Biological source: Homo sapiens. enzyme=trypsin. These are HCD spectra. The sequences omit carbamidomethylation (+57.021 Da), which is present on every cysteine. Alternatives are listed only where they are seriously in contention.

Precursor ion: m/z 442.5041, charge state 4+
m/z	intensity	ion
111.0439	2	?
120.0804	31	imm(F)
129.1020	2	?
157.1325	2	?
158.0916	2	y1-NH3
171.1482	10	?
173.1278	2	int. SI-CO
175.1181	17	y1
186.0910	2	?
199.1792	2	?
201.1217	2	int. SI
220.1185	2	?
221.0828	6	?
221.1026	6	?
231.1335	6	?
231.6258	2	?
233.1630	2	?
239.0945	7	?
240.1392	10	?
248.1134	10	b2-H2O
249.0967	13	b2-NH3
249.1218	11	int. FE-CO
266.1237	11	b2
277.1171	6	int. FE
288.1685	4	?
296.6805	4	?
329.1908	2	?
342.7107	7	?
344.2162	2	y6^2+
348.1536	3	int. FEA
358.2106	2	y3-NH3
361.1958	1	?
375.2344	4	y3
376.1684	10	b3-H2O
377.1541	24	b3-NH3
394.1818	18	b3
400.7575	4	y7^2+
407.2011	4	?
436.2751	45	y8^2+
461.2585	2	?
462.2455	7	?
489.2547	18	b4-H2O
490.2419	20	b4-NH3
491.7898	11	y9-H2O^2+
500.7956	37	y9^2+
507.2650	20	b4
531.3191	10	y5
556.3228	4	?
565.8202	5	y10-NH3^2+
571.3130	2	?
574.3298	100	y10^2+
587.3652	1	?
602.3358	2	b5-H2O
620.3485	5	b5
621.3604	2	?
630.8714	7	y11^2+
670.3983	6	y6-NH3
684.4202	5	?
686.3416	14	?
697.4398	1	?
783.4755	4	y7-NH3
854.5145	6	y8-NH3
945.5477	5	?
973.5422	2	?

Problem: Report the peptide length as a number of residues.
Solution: Peptide length = 15 residues.

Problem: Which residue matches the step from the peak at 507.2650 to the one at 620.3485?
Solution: The residue matching the gap of 113.0835 is leucine or isoleucine (L/I), residue mass 113.0841.

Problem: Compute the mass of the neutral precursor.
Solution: 1765.987 Da, where the mass equals 4 times (m/z − 1.00728).

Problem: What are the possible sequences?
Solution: QHQIIFEAIRGVSIR [very high]